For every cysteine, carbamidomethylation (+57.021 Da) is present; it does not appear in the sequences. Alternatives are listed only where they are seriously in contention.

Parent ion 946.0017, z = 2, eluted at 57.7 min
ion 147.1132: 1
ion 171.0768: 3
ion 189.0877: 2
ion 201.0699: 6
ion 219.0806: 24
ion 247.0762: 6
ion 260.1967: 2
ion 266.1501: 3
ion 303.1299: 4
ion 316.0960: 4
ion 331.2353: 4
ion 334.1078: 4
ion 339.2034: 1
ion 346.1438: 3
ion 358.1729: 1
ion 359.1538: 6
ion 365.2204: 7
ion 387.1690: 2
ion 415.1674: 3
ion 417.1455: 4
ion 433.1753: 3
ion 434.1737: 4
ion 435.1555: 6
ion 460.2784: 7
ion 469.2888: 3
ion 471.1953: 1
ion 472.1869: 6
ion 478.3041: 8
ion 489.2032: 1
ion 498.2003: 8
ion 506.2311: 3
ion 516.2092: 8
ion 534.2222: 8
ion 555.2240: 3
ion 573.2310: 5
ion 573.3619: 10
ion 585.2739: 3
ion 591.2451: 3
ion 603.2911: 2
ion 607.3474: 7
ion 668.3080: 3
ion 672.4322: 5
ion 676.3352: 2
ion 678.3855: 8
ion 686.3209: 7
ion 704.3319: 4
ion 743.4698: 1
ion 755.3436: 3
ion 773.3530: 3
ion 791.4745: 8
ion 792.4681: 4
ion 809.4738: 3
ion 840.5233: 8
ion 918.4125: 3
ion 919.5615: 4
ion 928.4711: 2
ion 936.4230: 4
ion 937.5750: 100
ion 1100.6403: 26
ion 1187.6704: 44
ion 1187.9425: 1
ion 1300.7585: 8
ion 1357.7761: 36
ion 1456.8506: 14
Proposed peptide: TSN(+0.98)MVGLSYPPAVIEALK [almost certain]
Modifications: deamidation on N3 | Formula: C85H139N19O27S | Explained intensity: 82% | Source protein: Dual specificity calcium/calmodulin-dependent 3',5'-cyclic nucleotide phosphodiesterase 1C (PDE1C, Q14123) | Location: 147-164 | Species: Homo sapiens
Peak annotations: y_1 (147.1132) | b_2-H2O (171.0768) | b_2 (189.0877) | internal N(+0.98)M-CO (219.0806) | internal N(+0.98)M (247.0762) | y_2 (260.1967) | internal PPA (266.1501) | internal SN(+0.98)M-H2O (316.0960) | y_3 (331.2353) | internal SN(+0.98)M (334.1078) | internal N(+0.98)MV (346.1438) | internal PPAV (365.2204) | b_4-H2O (417.1455) | internal SN(+0.98)MV (433.1753) | b_4 (435.1555) | y_4 (460.2784) | y_9²⁺ (469.2888) | internal PPAVI (478.3041) | a_5 (506.2311) | b_5-H2O (516.2092) | b_5 (534.2222) | b_6-H2O (573.2310) | y_5 (573.3619) | b_6 (591.2451) | internal PPAVIE (607.3474) | y_6 (672.4322) | a_7 (676.3352) | b_7-H2O (686.3209) | b_7 (704.3319) | y_7 (743.4698) | b_8-H2O (773.3530) | y_8 (840.5233) | y_9-H2O (919.5615) | b_9-H2O (936.4230) | y_9 (937.5750) | y_10 (1100.6403) | y_11 (1187.6704) | y_12 (1300.7585) | y_13 (1357.7761) | y_14 (1456.8506)

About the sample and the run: The sample originates from Homo sapiens. The digestion used trypsin. The data were collected using HCD fragmentation.